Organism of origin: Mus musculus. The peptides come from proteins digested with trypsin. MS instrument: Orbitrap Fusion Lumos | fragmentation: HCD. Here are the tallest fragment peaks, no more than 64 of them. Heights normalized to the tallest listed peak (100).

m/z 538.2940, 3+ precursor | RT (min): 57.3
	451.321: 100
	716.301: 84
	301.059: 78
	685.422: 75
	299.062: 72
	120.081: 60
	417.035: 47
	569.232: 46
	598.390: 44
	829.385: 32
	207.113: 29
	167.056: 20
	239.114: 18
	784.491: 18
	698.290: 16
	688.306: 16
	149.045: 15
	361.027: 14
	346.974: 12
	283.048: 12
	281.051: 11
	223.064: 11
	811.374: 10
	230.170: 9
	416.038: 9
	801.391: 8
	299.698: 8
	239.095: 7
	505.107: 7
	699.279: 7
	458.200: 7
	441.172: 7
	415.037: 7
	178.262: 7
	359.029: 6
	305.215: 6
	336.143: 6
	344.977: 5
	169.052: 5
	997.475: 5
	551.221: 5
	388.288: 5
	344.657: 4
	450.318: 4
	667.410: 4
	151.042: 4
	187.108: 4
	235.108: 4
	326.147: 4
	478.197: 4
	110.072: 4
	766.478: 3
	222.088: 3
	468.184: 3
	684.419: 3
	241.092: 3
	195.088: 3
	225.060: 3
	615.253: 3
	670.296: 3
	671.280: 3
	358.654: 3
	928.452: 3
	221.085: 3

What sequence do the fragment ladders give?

For precursor m/z 538.2940 and charge 3+: neutral mass 1611.860 Da.

y series | from C-terminus | start H2O + H+ (19.018):
y1 451.321: +432.303 = K(+304.21)
y2 598.390: +147.069 = F
y3 685.422: +87.032 = S
y4 784.491: +99.069 = V
From the final y ion to the whole peptide (MH+): 828.38 = an unread stretch

b series from the N-terminal end, starting value H+ (1.007):
b2 239.114: +238.107 = a gap consistent with H + T
b3 326.147: +87.033 = S
b4 441.172: +115.025 = D
b5 569.232: +128.060 = Q
b6 716.301: +147.069 = F
b7 829.385: +113.084 = L/I
b8 928.452: +99.067 = V
Remainder from the last b ion to MH+ minus water: 666.40 = an unread stretch

Combined: [gap 238.107]SDQFLVSFK[+304.2071]. These steps give only the mass of each gap. L is written for L/I.

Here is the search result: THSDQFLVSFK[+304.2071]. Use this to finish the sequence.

238.107 Da is TH, whose residues add up to 238.107.
Total: 1611.858 Da calculated, 1611.860 Da from the precursor.

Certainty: 99%
Ion assignments:
Imm-H: 110.07
Imm-F: 120.08
internal-VS: 187.11
internal-SF-CO: 207.11
internal-SF: 235.11
b2: 239.11
y2++: 299.70
whole tag: 305.22
b3: 326.15
b6++: 358.65
b4: 441.17
y1: 451.32
internal-HSDQ: 468.18
internal-SDQF: 478.20
b5-H2O: 551.22
b5: 569.23
y2: 598.39
y3-H2O: 667.41
y3: 685.42
a6: 688.31
b6-H2O: 698.29
b6-NH3: 699.28
b6: 716.30
y4-H2O: 766.48
y4: 784.49
a7: 801.39
b7-H2O: 811.37
b7: 829.39
b8: 928.45
b9-H2O: 997.48